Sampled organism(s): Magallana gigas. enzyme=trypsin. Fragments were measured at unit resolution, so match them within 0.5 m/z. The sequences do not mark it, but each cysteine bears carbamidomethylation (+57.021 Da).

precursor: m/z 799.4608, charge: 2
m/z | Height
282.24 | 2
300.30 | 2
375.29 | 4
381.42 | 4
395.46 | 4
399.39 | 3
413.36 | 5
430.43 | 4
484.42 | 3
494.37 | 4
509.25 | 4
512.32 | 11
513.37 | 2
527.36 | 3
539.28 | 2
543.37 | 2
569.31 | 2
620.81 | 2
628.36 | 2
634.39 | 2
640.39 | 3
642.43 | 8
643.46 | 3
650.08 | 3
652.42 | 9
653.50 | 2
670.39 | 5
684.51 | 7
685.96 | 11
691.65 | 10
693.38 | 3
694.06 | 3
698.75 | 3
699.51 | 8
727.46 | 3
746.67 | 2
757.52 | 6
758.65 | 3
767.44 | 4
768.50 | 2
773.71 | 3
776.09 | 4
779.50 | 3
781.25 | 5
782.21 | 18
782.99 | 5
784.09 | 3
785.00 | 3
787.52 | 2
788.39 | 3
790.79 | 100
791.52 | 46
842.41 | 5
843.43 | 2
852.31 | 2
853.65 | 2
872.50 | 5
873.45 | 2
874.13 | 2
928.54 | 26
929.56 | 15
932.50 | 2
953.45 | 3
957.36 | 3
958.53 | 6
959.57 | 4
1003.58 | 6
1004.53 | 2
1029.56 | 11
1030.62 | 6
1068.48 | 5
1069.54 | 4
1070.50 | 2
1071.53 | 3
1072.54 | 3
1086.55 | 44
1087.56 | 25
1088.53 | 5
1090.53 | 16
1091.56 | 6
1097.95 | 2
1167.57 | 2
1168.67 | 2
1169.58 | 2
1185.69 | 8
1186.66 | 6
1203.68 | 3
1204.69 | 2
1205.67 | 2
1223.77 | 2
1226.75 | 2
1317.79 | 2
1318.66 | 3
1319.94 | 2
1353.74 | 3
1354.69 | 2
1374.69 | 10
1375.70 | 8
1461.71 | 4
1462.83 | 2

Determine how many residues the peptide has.
15 residues.

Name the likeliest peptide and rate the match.
1. VLSLVGTPNQTLLDK: firm

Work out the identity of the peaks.
b3-H2O 282.24
b3 300.30
y3 375.29
b4 413.36
a5 484.42
b5-H2O 494.37
b5 512.32
b5 M+1 513.37
b6 569.31
a7 642.43
b7-H2O 652.42
b7-H2O M+1 653.50
b7 670.39
y13++ 693.38
y6-H2O 699.51
b8 767.44
b8 M+1 768.50
prec-H2O++ 790.79
y8 928.54
y8 M+1 929.56
y9 1029.56
y9 M+1 1030.62
y10-H2O 1068.48
y10 1086.55
y10 M+1 1087.56
y11-NH3 1168.67
y11 1185.69
y11 M+1 1186.66
b12-H2O 1205.67
b12 1223.77

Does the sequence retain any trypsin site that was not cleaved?
Missed sites: 0.

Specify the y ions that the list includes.
y3, y8, y9, y10, y11 and y13.

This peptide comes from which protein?
mitogen-activated protein kinase (B1B5W1), residues 251 to 265; the same sequence is also encoded elsewhere (other genes: 4).